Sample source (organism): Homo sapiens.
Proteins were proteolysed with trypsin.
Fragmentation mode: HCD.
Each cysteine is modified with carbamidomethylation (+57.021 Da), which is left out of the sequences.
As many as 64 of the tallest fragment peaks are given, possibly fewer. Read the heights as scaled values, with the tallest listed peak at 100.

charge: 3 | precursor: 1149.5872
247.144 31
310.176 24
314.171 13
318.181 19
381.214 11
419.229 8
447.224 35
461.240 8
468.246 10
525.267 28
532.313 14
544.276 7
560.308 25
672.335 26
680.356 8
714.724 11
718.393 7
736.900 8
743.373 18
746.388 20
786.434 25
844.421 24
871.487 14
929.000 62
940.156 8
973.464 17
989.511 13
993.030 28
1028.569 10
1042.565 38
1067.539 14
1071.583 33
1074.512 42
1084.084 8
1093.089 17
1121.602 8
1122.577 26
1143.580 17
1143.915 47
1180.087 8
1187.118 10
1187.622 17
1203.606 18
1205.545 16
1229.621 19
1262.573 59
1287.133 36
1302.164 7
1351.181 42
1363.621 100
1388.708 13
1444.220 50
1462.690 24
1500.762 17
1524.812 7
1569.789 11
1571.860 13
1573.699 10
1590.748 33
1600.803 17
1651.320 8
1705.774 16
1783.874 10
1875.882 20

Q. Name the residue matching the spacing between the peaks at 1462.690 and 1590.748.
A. Subtraction gives 128.058, which matches the residue mass of glutamine (Q) (128.059).

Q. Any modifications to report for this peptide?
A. No.

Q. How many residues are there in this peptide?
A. Length: 31 residues.

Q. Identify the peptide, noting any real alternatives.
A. FVAELWKDVDRIVGLDQVTGMTETAFGSAYK (confident)

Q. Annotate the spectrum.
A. b2+ (247.144), y2+ (310.176), internal AEL (314.171), b3+ (318.181), y3+ (381.214), a4+ (419.229), b4+ (447.224), y4+ (468.246), y5+ (525.267), a5+ (532.313), b5+ (560.308), y6+ (672.335), b11++ (680.356), a6+ (718.393), b12++ (736.900), y7+ (743.373), b6+ (746.388), b13++ (786.434), y8+ (844.421), b15++ (871.487), b16++ (929.000), y9+ (973.464), b8+ (989.511), b17++ (993.030), b18++ (1042.565), y29+++ (1067.539), y10+ (1074.512), b19-H2O++ (1084.084), b19++ (1093.089), b20++ (1121.602), y21++ (1122.577), prec-H2O+++ (1143.580), prec-NH3+++ (1143.915), y22++ (1180.087), b21++ (1187.118), b21++ isotope (1187.622), b10+ (1203.606), y11+ (1205.545), y23++ (1229.621), y12+ (1262.573), y24++ (1287.133), b23++ (1302.164), y25++ (1351.181), y13+ (1363.621), y26++ (1444.220), y14+ (1462.690), y27++ (1500.762), b13+ (1571.860), y15+ (1590.748), y29++ (1600.803), y16+ (1705.774), y18+ (1875.882)